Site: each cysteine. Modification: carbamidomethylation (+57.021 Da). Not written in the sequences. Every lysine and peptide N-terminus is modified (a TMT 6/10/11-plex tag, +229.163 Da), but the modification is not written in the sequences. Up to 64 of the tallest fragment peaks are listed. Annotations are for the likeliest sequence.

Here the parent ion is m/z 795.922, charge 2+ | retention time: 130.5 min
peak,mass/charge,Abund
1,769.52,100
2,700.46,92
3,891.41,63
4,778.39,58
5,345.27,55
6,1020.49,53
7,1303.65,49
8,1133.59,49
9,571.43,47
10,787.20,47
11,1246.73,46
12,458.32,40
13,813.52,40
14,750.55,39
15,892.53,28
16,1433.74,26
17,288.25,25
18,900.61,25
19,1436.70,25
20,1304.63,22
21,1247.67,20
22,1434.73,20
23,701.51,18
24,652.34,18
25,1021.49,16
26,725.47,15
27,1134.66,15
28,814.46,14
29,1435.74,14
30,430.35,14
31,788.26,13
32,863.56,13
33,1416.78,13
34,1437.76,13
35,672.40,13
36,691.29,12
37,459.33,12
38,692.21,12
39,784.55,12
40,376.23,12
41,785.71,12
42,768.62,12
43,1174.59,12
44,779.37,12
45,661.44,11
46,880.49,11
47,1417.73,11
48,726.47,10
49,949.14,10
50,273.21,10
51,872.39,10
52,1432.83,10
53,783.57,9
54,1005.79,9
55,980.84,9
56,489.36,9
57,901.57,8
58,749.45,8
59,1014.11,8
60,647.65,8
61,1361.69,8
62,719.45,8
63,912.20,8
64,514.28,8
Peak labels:
288.25  y2+ +LR
691.29  y5+ +CNE
778.39  y6+ +S
891.41  y7+ +L
1020.49  y8+ +E
1133.59  y9+ +L
1246.73  y10+ +L
345.27  b1+ +D
458.32  b2+ +L
571.43  b3+ +L
700.46  b4+ +E
813.52  b5+ +L
900.61  b6+ +S
1174.59  b8+ +CN
1303.65  b9+ +E
1416.78  b10+ +L
514.28  y4-NH3+
430.35  a2+
672.40  a4+
787.20  precursor-H2O++
459.33  b2+ isotope
701.51  b4+ isotope
779.37  y6+ isotope
814.46  b5+ isotope
892.53  y7+ isotope
901.57  b6+ isotope
1021.49  y8+ isotope
1134.66  y9+ isotope
1247.67  y10+ isotope
1304.63  b9+ isotope
1417.73  b10+ isotope
Sequence: DLLELSCNELR (0.99)
Molecular formula: C64[13C]4H116N17[15N]O23S
Intensity explained: 65%
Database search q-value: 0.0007
Precursor neutral mass: 1589.829 Da

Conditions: The sample under study is from Homo sapiens. Cleaved with trypsin. Fragment spectra were generated by CID and measured on Orbitrap Fusion. Fragment m/z values are accurate only to about 0.5.